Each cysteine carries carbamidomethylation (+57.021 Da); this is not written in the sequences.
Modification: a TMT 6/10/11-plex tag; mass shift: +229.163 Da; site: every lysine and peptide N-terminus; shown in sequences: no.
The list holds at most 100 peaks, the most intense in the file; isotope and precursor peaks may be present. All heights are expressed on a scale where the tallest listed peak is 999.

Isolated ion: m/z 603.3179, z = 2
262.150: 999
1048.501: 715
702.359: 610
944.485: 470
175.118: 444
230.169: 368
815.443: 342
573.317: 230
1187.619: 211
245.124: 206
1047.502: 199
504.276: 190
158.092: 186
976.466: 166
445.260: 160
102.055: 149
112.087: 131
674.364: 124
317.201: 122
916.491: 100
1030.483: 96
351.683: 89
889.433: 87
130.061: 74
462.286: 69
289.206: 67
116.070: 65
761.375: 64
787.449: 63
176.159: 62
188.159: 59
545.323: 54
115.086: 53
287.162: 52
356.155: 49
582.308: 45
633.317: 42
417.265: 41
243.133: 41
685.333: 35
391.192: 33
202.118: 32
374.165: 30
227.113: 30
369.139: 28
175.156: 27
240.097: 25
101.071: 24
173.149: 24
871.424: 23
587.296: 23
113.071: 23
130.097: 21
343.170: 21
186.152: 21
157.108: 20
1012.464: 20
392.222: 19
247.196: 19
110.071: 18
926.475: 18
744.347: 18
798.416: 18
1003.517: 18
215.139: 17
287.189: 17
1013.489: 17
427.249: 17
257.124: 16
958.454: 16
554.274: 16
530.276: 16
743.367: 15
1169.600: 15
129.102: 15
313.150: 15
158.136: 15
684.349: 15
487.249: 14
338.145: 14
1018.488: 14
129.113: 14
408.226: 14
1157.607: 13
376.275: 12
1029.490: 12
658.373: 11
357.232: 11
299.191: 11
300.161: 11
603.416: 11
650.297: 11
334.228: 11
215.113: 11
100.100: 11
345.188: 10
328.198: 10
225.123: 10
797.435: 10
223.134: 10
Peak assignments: imm(Q) (101.071) | imm(E) (102.055) | imm(R-NH3) (112.087) | imm(R) (129.113) | y1-H2O (157.108) | y1-NH3 (158.092) | y1 (175.118) | EL-CO internal (215.139) | EL-H2O internal (225.123) | whole tag (230.169) | EL internal (243.133) | y2-NH3 (245.124) | QQ internal (257.124) | y2 (262.150) | a1 (289.206) | b1 (317.201) | y3-NH3 (374.165) | y3 (391.192) | a2 (417.265) | b2-H2O (427.249) | b2 (445.260) | y4-NH3 (487.249) | y4 (504.276) | a3 (545.323) | b3 (573.317) | y5 (633.317) | a4 (674.364) | b4-H2O (684.349) | b4-NH3 (685.333) | b4 (702.359) | y6-H2O (743.367) | y6-NH3 (744.347) | y6 (761.375) | a5 (787.449) | b5-H2O (797.435) | b5-NH3 (798.416) | b5 (815.443) | y7-H2O (871.424) | y7 (889.433) | a6 (916.491) | b6-H2O (926.475) | b6 (944.485)
Possible sequences:
1) SQQELESR [firm]
Modifications: only the fixed ones | Monoisotopic mass: 1204.6251 Da | Backbone bonds with an ion: 7 of 7 | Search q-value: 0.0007 | From protein: CEP250 coiled coil domain-containing protein (NEMVEDRAFT_v1g165346, A7S1K9) | Location: 195-202 | Taxon: Nematostella vectensis | Observed mass: 1204.621 Da | Residues the ladder does not order: none

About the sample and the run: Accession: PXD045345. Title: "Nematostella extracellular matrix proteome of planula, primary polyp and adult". The origin of the sample is Nematostella vectensis. Conditions of this sample: material: decellularized mesoglea (extracellular matrix). Proteolysis: trypsin. The mass spectrometer was Q Exactive.